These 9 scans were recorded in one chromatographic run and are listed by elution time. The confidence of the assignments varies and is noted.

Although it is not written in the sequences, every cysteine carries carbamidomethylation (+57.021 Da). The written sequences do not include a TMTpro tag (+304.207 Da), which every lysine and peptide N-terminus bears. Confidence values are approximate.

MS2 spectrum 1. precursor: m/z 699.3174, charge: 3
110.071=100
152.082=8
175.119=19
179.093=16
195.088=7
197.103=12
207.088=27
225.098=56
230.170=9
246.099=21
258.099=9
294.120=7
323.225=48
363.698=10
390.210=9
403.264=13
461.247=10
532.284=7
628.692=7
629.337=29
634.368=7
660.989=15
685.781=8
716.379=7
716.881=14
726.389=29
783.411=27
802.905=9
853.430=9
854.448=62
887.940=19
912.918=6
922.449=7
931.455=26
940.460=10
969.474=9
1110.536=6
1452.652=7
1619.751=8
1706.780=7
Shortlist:
1. HS(+79.97)STGDSADAGPPAAGSAR | outside chance
2. HSS(+79.97)TGDSADAGPPAAGSAR | outside chance
3. HSSTGDS(+79.97)ADAGPPAAGSAR | outside chance
4. HSST(+79.97)GDSADAGPPAAGSAR | outside chance
Same sequence; the site is what is uncertain.
Organism: Homo sapiens
Identified fragments, assuming the first: 175.119 -> y1 +R; 390.210 -> y4 +GSA; 461.247 -> y5 +A; 532.284 -> y6 +A; 629.337 -> y7 +P; 726.389 -> y8 +P; 363.698 -> y8++; 783.411 -> y9 +G; 854.448 -> y10 +A; 969.474 -> y11 +D; 685.781 -> b11++; 110.071 -> Imm-H

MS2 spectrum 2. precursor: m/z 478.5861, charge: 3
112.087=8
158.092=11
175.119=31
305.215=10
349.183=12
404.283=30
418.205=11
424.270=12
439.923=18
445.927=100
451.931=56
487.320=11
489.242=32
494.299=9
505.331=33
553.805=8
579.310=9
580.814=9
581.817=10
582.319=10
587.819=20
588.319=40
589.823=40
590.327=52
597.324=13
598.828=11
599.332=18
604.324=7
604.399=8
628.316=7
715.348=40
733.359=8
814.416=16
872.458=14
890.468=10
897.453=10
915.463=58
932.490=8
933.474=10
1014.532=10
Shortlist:
1. VTVSRAS(+79.97)SSR | secure
Calculated monoisotopic mass: 1432.7360 Da | Organism: Homo sapiens
Identified fragments: 175.119 -> y1 +R; 349.183 -> y3 +SS; 404.283 -> b1 +V; 505.331 -> b2 +T; 604.399 -> b3 +V; 424.270 -> b5++ +SR; 158.092 -> y1-NH3; 418.205 -> y4-H3PO4; 489.242 -> y5-H3PO4; 932.490 -> y9-H3PO4; 487.320 -> b2-H2O; 494.299 -> b7-H3PO4++; 445.927 -> prec-H3PO4+++; 112.087 -> Imm-R-NH3; 305.215 -> cleaved tag

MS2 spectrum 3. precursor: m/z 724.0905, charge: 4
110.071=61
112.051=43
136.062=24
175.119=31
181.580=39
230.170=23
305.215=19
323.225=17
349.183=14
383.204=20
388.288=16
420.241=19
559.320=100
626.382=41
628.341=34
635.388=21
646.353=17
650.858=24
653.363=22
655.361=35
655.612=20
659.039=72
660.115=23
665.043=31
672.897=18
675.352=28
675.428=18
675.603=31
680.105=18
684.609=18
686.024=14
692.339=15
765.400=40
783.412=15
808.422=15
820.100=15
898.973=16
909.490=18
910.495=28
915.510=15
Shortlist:
1. WHHHNITYWIQNY(+79.97)SEDLPR | outside chance
2. WHHHNITY(+79.97)WIQNYSEDLPR | outside chance
3. WHHHNITYWIQNYS(+79.97)EDLPR | outside chance
Same sequence; the site is what is uncertain.
Identified fragments, assuming the first: 175.119 -> y1 +R; 628.341 -> b2 +WH; 765.400 -> b3 +H; 383.204 -> b3++; 110.071 -> Imm-H; 305.215 -> cleaved tag

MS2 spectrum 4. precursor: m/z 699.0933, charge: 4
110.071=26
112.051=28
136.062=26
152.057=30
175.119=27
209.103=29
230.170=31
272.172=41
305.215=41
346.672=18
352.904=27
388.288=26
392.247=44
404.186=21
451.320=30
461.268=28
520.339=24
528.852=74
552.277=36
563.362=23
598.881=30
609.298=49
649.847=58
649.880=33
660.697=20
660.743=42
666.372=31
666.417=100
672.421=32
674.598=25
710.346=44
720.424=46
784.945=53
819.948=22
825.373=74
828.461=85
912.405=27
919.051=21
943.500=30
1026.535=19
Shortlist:
1. SCGTDSQSENEAS(+79.97)PVKRPR | secure
Calculated monoisotopic mass: 2792.3410 Da | Organism: Homo sapiens
Identified fragments: 175.119 -> y1 +R; 272.172 -> y2 +P; 528.852 -> y6++; 352.904 -> y6+++; 392.247 -> b1 +S; 552.277 -> b2 +C; 609.298 -> b3 +G; 710.346 -> b4 +T; 825.373 -> b5 +D; 912.405 -> b6 +S; 520.339 -> y6-NH3++; 563.362 -> y7-H3PO4++; 598.881 -> y8-H3PO4++; 720.424 -> y10-H3PO4++; 784.945 -> y11-H3PO4++; 828.461 -> y12-H3PO4++; 674.598 -> prec-H3PO4++++; 305.215 -> cleaved tag

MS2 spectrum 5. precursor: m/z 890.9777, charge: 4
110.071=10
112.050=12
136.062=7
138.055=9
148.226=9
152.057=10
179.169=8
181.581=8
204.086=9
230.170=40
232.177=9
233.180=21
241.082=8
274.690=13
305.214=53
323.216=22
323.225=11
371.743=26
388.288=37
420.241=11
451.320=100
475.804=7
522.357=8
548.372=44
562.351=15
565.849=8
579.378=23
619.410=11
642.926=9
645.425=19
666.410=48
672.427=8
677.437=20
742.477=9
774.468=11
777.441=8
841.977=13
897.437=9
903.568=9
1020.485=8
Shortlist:
1. DKKS(+79.97)PLIESTANM(+15.99)DNNQSQK | probable
Calculated monoisotopic mass: 3559.8700 Da | Organism: Homo sapiens
Identified fragments: 451.320 -> y1 +K; 579.378 -> y2 +Q; 666.410 -> y3 +S; 420.241 -> b1 +D; 642.926 -> b3++ +KK; 562.351 -> y2-NH3; 777.441 -> y4-NH3; 677.437 -> b4-H3PO4++; 903.568 -> b8-H3PO4++; 305.214 -> cleaved tag

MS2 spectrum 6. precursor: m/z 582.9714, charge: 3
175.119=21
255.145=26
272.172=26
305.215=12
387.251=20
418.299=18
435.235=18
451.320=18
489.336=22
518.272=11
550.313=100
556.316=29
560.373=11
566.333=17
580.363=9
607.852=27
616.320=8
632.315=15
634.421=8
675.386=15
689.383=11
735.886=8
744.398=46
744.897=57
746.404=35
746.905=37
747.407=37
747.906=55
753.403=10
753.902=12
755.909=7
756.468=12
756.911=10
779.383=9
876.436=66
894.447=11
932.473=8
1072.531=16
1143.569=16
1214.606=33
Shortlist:
1. LAAGRPFNT(+79.97)YPR | secure
Calculated monoisotopic mass: 1745.8939 Da | Organism: Homo sapiens
Identified fragments: 175.119 -> y1 +R; 272.172 -> y2 +P; 435.235 -> y3 +Y; 418.299 -> b1 +L; 489.336 -> b2 +A; 560.373 -> b3 +A; 387.251 -> b5++ +GR; 566.333 -> b8++ +PFN; 255.145 -> y2-NH3; 518.272 -> y4-H3PO4; 632.315 -> y5-H3PO4; 779.383 -> y6-H3PO4; 876.436 -> y7-H3PO4; 616.320 -> y11-H3PO4++; 756.468 -> b5-NH3; 607.852 -> b9-H3PO4++; 689.383 -> b10-H3PO4++; 550.313 -> prec-H3PO4+++; 305.215 -> cleaved tag

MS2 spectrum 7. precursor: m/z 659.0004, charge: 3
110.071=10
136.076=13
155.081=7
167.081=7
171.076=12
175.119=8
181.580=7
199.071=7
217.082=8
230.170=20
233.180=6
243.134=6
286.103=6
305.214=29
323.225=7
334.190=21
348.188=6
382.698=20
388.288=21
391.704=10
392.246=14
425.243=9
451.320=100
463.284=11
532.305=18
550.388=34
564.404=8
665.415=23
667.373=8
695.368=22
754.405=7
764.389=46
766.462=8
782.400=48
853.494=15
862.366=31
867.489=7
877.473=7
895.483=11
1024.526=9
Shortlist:
1. SAS(+79.97)YSLESTDVK | secure
Calculated monoisotopic mass: 1973.9844 Da | Organism: Homo sapiens
Identified fragments: 451.320 -> y1 +K; 550.388 -> y2 +V; 665.415 -> y3 +D; 766.462 -> y4 +T; 853.494 -> y5 +S; 392.246 -> b1 +S; 463.284 -> b2 +A; 532.305 -> b3-H3PO4; 695.368 -> b4-H3PO4; 782.400 -> b5-H3PO4; 862.366 -> b5-H2O; 895.483 -> b6-H3PO4; 1024.526 -> b7-H3PO4; 199.071 -> internal ES-H2O; 217.082 -> internal ES; 243.134 -> internal LE; 136.076 -> Imm-Y; 305.214 -> cleaved tag

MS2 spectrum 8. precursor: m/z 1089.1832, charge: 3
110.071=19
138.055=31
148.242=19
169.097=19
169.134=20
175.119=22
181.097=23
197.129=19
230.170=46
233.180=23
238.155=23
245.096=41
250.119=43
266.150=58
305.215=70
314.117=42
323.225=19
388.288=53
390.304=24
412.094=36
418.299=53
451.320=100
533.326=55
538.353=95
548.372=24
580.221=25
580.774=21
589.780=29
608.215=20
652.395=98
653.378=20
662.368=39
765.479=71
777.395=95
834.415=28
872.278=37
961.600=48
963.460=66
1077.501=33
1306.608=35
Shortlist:
1. IDEDGENTQIEDTEPM(+15.99)S(+79.97)PVLNSK | probable
2. IDEDGENTQIEDT(+79.97)EPM(+15.99)SPVLNSK | outside chance
Same sequence; the site is what is uncertain.
Calculated monoisotopic mass: 3264.5242 Da | Organism: Homo sapiens
Identified fragments, assuming the first: 451.320 -> y1 +K; 538.353 -> y2 +S; 652.395 -> y3 +N; 765.479 -> y4 +L; 961.600 -> y6 +PV; 418.299 -> b1 +I; 533.326 -> b2 +D; 662.368 -> b3 +E; 777.395 -> b4 +D; 834.415 -> b5 +G; 963.460 -> b6 +E; 1077.501 -> b7 +N; 1306.608 -> b9 +TQ; 390.304 -> a1; 169.134 -> internal PV-CO; 197.129 -> internal PV; 245.096 -> internal PM(+15.99); 412.094 -> internal PM(+15.99)S(+79.97); 608.215 -> internal PM(+15.99)S(+79.97)PV; 305.215 -> cleaved tag

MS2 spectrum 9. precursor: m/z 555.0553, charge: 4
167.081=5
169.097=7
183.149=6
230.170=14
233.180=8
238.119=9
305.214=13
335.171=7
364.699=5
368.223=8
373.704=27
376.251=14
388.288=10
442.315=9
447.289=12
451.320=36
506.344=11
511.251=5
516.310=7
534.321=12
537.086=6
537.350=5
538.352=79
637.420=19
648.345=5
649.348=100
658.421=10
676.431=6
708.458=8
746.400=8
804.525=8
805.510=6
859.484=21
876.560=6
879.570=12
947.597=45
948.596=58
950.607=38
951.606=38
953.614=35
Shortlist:
1. AASDPLLSSVS(+79.97)PAVSK | uncertain
2. AASDPLLS(+79.97)SVSPAVSK | outside chance
3. AASDPLLSS(+79.97)VSPAVSK | outside chance
Same sequence; the site is what is uncertain.
Organism: Homo sapiens
Identified fragments, assuming the first: 451.320 -> y1 +K; 538.352 -> y2 +S; 637.420 -> y3 +V; 708.458 -> y4 +A; 805.510 -> y5 +P; 376.251 -> b1 +A; 447.289 -> b2 +A; 534.321 -> b3 +S; 649.348 -> b4 +D; 746.400 -> b5 +P; 859.484 -> b6 +L; 516.310 -> b3-H2O; 169.097 -> internal PA; 305.214 -> cleaved tag

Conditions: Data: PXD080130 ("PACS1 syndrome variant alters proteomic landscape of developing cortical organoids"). This sample is of Homo sapiens origin. Experimental condition: material: cortical organoids. Proteins were digested with trypsin. The peptide ions were fragmented by HCD; the mass spectrometer was Orbitrap Fusion Lumos.